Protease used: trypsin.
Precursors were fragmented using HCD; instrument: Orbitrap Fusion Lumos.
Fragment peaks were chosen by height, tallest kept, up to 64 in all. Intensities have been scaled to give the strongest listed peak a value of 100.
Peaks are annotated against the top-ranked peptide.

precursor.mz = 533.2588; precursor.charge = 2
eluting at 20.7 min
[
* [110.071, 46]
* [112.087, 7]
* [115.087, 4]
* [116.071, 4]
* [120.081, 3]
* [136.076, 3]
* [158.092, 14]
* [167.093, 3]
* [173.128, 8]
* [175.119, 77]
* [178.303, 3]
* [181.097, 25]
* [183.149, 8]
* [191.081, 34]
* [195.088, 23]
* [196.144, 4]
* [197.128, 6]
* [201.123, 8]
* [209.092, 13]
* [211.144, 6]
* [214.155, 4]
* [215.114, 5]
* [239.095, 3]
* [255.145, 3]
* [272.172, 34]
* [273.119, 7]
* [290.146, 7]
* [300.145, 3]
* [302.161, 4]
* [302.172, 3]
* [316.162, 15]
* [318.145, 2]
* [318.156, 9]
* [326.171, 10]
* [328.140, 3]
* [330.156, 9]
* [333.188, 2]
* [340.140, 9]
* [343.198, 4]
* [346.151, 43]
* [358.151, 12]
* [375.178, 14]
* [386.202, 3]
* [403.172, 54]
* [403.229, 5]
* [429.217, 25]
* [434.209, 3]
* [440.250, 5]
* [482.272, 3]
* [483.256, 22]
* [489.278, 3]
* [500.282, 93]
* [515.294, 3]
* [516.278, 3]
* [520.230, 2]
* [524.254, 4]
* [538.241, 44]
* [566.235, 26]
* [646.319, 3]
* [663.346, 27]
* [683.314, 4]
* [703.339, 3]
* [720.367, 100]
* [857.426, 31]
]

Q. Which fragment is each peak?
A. 175.119: y(1) +R, 290.146: y(2) +D, 403.229: y(3) +L, 500.282: y(4) +P, 663.346: y(5) +Y, 720.367: y(6) +G, 857.426: y(7) +H, 429.217: y(7)(2+), 209.092: b(2) +[-17.0265]-QP, 346.151: b(3) +H, 403.172: b(4) +G, 566.235: b(5) +Y, 158.092: y(1)-NH3, 273.119: y(2)-NH3, 386.202: y(3)-NH3, 482.272: y(4)-H2O, 483.256: y(4)-NH3, 646.319: y(5)-NH3, 703.339: y(6)-NH3, 191.081: b(2)-H2O, 328.140: b(3)-H2O, 181.097: a(2), 318.156: a(3), 375.178: a(4), 538.241: a(5), 524.254: parent-H2O(2+), 167.093: int HG-CO, 183.149: int PL-CO, 195.088: int HG, 211.144: int PL, 318.145: int GYP, 326.171: int PLD, 358.151: int HGY, 110.071: immonium H, 112.087: immonium R-NH3, 136.076: immonium Y

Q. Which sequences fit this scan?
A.
1) [-17.0265]-QPHGYPLDR: 99%

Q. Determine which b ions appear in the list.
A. b2, b3, b4 and b5.

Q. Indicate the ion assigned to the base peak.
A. m/z 720.367 is labelled y(6), which refers to the last 6 residues (GYPLDR), charge 1+.

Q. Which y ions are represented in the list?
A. y1, y2, y3, y4, y5, y6 and y7.

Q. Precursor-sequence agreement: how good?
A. The calculated value is m/z 533.2592, and the resulting error is -0.8 ppm.